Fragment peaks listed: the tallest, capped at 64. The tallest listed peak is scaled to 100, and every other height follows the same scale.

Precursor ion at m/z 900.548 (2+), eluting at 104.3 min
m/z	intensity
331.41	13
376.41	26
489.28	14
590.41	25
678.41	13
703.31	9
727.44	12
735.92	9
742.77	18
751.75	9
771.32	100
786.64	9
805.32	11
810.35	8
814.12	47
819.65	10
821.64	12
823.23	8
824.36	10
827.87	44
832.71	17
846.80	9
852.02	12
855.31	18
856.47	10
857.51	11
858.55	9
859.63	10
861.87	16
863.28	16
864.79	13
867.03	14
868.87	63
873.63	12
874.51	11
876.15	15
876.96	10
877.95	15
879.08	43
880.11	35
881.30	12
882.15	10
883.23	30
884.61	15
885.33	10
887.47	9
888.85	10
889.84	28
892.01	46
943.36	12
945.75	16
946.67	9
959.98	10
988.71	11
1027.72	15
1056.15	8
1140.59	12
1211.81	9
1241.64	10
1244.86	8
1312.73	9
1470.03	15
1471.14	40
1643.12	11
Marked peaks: 376.41 y1 +K[TMT6plex] | 489.28 y2 +L | 590.41 y3 +T | 832.71 y5 +LE | 945.75 y6 +L | 1470.03 y10 | 331.41 b1 +[TMT6plex]-T | 727.44 b4 +PEK[Acetyl] | 892.01 prec-H2O++ | 946.67 y6 M+1
Ranking:
1. [TMT6plex]-TPEK[Acetyl]QLLETLK[TMT6plex] [confident, 99%]
Modified residues: a TMT 6/10/11-plex tag on the N-terminus, acetylation on K4 and a TMT 6/10/11-plex tag on K11
Chemical formula: C76[13C]8H144N16[15N]2O24
Explained intensity: 17%
Bond coverage: 7 of 10
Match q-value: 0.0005
Source protein: CASP8-associated protein 2 (CASP8AP2, Q9UKL3)
Residues: 1340-1350
Neutral mass: 1799.081 Da
Order not fixed by the main ion series: P2-K4, L7-E8

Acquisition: organism=Homo sapiens. Sample details: material: cells; health: high grade serous ovarian cancer; extract: acetyl-lysine peptide enrichment (acetylome); multiplexed conditions: cell line pairs (platinum-sensitive and resistant), carboplatin 8 h, 24 h or vehicle, plus bridge channel. The protease here was trypsin. Spectra were recorded on Orbitrap Fusion using CID fragmentation. Fragment masses are of low resolution, good to about 0.5 m/z.